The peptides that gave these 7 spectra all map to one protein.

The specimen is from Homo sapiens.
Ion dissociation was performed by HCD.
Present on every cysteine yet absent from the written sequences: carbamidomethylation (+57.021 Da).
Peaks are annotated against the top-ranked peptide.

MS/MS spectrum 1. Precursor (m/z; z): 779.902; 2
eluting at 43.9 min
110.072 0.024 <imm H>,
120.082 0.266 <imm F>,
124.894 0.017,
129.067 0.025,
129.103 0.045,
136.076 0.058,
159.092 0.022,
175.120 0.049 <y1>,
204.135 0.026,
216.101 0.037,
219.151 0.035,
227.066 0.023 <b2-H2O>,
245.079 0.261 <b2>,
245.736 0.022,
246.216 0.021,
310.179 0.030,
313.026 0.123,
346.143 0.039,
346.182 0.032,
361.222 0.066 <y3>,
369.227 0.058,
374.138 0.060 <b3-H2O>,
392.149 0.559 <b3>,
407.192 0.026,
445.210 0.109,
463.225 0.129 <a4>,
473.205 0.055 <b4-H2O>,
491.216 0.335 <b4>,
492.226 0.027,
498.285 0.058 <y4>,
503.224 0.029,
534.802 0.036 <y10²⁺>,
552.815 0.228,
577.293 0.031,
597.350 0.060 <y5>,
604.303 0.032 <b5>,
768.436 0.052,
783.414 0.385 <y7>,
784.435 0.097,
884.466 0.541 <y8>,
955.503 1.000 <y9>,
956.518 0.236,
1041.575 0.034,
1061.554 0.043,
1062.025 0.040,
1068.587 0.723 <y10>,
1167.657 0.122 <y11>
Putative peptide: EDFVIATGEVHSVR (confident, 99%)

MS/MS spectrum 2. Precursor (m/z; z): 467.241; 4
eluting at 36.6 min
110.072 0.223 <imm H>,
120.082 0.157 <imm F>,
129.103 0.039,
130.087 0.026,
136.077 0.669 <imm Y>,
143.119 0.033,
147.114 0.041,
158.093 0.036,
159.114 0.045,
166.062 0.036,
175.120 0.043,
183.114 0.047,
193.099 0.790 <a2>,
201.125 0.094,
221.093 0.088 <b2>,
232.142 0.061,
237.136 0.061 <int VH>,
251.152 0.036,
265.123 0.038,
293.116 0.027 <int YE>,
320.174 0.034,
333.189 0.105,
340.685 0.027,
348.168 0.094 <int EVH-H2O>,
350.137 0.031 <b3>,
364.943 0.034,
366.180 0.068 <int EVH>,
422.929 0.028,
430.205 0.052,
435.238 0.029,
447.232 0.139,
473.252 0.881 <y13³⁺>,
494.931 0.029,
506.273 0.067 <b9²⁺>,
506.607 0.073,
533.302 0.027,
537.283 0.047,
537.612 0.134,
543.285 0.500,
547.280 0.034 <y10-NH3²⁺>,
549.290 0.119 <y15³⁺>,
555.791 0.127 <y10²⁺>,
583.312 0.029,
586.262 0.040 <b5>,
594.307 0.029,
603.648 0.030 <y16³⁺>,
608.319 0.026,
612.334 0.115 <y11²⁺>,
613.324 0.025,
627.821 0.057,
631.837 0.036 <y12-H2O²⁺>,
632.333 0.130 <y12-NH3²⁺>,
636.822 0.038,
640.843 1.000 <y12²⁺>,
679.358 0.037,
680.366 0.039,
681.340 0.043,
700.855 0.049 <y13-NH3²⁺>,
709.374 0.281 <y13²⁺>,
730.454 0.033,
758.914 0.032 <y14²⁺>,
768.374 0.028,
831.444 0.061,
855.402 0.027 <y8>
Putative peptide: GYEVHGIVRRSSSFNTG (confident, 99%)

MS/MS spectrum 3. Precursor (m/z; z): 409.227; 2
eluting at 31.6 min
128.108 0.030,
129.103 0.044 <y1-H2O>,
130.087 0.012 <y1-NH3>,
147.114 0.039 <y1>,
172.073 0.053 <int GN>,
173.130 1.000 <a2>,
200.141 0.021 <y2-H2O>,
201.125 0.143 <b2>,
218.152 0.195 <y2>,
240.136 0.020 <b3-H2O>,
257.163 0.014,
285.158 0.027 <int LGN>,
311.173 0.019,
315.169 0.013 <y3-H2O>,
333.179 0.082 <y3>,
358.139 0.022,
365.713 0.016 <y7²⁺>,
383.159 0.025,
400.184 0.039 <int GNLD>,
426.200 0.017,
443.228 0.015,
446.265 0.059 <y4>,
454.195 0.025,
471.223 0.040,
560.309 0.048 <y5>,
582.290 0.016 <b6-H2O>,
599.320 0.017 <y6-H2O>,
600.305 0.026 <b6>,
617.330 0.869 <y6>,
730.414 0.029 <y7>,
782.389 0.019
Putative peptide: SLGNLDAK (confident, 99%)

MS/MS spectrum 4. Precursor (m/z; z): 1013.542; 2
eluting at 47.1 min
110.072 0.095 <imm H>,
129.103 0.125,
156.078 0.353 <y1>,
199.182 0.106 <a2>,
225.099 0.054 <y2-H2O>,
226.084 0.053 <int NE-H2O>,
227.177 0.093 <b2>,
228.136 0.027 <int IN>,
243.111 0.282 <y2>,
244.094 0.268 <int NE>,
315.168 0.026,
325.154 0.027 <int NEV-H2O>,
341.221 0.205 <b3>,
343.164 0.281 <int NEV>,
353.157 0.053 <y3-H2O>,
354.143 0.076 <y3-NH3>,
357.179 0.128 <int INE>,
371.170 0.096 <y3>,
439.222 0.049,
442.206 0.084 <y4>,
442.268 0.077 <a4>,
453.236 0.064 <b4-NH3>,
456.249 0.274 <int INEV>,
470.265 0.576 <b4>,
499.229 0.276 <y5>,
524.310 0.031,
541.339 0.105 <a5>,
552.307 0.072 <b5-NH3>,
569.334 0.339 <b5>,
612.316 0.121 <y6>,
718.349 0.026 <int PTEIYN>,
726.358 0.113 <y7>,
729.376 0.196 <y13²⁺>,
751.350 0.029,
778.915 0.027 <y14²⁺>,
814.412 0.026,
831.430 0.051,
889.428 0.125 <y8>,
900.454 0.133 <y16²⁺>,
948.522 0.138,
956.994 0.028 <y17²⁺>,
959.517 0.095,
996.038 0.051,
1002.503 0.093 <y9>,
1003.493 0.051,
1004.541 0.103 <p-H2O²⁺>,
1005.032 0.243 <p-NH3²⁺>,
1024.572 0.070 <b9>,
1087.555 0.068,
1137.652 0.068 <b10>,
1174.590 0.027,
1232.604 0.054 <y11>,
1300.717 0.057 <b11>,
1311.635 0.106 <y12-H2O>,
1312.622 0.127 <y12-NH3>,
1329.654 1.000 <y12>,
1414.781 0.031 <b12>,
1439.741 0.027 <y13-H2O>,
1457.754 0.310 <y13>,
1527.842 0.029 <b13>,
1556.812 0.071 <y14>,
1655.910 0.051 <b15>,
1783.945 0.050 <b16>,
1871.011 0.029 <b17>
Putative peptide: IINEVKPTEIYNLGAQSH (confident, 99%)

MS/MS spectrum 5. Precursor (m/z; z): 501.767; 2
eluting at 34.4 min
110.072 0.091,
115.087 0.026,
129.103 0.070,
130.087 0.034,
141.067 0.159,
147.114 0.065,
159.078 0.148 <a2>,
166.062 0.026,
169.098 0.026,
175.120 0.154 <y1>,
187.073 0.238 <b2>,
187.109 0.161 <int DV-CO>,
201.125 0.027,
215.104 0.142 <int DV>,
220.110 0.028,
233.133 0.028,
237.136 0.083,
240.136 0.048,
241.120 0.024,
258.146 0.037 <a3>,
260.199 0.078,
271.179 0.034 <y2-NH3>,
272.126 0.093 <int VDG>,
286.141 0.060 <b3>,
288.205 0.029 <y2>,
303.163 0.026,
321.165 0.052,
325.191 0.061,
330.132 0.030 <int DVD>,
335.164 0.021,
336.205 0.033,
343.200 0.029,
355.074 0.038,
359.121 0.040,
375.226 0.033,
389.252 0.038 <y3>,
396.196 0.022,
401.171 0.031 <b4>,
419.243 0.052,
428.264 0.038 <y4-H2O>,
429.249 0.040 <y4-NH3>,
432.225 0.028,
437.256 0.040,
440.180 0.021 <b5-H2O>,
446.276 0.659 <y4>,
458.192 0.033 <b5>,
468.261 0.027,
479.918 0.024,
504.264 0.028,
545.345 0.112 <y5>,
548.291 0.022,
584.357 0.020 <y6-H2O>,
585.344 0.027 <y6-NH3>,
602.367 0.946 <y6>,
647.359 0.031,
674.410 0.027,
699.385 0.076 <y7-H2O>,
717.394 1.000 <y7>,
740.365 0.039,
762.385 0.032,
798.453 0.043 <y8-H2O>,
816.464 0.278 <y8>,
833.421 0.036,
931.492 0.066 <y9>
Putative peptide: ADVDGVGTLR (confident, 99%)

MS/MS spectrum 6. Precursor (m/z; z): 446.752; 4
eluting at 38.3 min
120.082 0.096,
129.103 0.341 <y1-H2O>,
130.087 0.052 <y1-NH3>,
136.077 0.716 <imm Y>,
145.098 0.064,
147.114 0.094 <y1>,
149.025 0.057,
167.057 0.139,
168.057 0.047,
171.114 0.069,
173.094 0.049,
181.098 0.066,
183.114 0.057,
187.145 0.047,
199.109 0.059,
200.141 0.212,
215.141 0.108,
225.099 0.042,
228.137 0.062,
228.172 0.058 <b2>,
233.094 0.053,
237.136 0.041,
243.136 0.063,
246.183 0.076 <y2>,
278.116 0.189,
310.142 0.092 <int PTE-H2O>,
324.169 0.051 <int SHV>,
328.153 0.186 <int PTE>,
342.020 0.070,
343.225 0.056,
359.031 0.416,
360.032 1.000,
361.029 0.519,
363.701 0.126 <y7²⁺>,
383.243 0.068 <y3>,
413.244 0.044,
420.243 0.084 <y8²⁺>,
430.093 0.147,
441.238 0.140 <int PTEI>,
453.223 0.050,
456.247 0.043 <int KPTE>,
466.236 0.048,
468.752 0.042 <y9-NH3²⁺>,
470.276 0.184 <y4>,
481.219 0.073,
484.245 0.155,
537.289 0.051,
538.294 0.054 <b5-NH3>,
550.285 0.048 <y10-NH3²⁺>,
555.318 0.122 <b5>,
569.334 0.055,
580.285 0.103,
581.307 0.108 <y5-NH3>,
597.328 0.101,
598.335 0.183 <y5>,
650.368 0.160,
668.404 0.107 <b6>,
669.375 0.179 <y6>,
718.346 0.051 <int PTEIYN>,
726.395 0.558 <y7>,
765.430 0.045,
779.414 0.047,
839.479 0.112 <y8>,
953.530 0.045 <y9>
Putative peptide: VKPTEIYNLGAQSHVK (confident, 99%)

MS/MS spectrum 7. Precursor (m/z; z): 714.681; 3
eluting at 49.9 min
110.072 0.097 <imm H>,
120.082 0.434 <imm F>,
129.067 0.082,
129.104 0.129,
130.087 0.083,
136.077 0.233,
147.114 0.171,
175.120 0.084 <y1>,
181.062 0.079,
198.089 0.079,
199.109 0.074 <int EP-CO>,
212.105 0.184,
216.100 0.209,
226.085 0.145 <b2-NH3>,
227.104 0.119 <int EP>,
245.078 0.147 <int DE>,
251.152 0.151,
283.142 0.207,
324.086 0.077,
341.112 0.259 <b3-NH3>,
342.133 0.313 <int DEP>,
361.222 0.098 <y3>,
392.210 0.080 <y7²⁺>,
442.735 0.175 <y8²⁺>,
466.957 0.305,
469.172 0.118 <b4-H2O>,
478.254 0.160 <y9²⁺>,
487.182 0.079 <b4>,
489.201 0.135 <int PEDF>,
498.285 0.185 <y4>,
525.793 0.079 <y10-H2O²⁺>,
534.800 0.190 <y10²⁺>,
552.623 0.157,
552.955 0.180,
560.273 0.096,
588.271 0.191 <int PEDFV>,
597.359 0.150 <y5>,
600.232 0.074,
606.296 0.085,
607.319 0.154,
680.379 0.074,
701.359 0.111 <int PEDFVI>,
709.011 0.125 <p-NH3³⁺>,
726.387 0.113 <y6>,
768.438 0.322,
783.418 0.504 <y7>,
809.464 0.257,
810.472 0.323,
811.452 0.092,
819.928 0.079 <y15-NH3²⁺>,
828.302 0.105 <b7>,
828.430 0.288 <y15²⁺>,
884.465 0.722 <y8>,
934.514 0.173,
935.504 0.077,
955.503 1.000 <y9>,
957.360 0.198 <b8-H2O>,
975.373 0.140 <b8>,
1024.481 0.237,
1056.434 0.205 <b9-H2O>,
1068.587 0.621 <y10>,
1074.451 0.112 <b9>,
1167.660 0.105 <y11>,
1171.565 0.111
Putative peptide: QNDEPEDFVIATGEVHSVR (confident, 99%)

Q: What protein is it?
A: GDP-mannose 4,6 dehydratase (GMDS, O60547).

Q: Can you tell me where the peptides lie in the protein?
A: GYEVHGIVRRSSSFNTG (47-63), IINEVKPTEIYNLGAQSH (96-113), VKPTEIYNLGAQSHVK (100-115), ADVDGVGTLR (125-134), SLGNLDAK (239-246), QNDEPEDFVIATGEVHSVR (264-282), EDFVIATGEVHSVR (269-282).

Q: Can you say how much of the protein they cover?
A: 74 of 372 residues, which is 20%.